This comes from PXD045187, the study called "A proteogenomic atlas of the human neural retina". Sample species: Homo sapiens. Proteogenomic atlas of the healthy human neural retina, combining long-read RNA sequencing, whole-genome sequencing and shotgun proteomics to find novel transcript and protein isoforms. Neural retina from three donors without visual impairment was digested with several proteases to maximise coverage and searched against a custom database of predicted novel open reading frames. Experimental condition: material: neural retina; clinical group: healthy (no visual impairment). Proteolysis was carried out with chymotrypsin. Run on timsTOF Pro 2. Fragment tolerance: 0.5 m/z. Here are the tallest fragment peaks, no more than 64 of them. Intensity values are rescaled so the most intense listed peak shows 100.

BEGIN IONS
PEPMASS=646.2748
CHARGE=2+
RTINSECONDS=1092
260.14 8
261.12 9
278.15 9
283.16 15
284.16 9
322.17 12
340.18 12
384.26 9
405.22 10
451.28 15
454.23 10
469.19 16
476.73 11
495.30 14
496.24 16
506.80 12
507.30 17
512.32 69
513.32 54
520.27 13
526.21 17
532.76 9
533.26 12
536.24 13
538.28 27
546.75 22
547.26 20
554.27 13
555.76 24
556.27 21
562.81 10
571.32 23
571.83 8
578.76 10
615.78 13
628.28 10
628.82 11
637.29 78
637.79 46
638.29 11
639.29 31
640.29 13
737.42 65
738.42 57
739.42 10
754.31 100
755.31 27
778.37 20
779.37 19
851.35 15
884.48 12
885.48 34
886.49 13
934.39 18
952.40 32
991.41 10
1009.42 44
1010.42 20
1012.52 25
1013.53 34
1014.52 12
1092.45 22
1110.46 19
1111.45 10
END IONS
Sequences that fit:
- SDEHGIDPTGTY (confident, 99%)
PTMs: none
Formula: C54H78N14O23
Calculated mass: 1290.5364 Da
Precursor mass error: -1.1 ppm
Share of listed intensity explained: 39%
Backbone bonds with an ion: 8 of 11
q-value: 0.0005
Order not shown by the fragments: S1-H4
Ion assignments: 283.16 is y2 | 322.17 is y3-H2O | 340.18 is y3 | 469.19 is b4 | 520.27 is y5-H2O | 526.21 is b5 | 538.28 is y5 | 637.29 is prec-H2O^2 | 639.29 is b6 | 640.29 is b6 isotope | 754.31 is b7 | 755.31 is b7 isotope | 851.35 is b8 | 934.39 is b9-H2O | 952.40 is b9 | 991.41 is b10-H2O | 1009.42 is b10 | 1010.42 is b10 isotope | 1092.45 is b11-H2O | 1110.46 is b11 | 1111.45 is b11 isotope